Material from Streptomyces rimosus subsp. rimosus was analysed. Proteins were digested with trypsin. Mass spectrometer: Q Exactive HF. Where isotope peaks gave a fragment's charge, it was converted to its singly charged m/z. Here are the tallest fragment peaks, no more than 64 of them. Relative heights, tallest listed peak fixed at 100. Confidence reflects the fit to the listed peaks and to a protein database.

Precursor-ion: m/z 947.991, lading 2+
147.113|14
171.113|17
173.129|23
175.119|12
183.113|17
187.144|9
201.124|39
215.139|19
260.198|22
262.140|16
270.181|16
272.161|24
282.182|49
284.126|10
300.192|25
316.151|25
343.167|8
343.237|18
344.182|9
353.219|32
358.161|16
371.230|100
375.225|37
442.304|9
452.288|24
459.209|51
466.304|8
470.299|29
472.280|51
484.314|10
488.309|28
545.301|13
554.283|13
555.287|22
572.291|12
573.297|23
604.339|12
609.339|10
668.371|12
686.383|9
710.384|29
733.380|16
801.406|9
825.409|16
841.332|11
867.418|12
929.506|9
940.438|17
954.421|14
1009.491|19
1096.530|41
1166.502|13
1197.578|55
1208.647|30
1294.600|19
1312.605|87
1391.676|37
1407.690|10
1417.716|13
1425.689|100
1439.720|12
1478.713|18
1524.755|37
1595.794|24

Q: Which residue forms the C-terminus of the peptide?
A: Lysine, K.

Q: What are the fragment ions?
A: 147.113 is y1 +K; 260.198 is y2 +L; 375.225 is y3 +D; 472.280 is y4 +P; 609.339 is y5 +H; 710.384 is y6 +T; 825.409 is y7 +D; 940.438 is y8 +D; 1096.530 is y10 +GV; 1197.578 is y11 +T; 1312.605 is y12 +D; 1425.689 is y13 +I; 1524.755 is y14 +V; 1595.794 is y15 +A; 201.124 is b2 +VT; 300.192 is b3 +V; 371.230 is b4 +A; 470.299 is b5 +V; 1294.600 is y12-18; 1407.690 is y13-18; 183.113 is b2-18; 282.182 is b3-18; 353.219 is b4-18; 452.288 is b5-18; 173.129 is a2; 343.237 is a4; 442.304 is a5; 171.113 is internal-VA; 270.181 is internal-VAV; 272.161 is internal-TVA

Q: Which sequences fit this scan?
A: VTVAVIDTGVDDTHPDLK
Chance of being right: 99%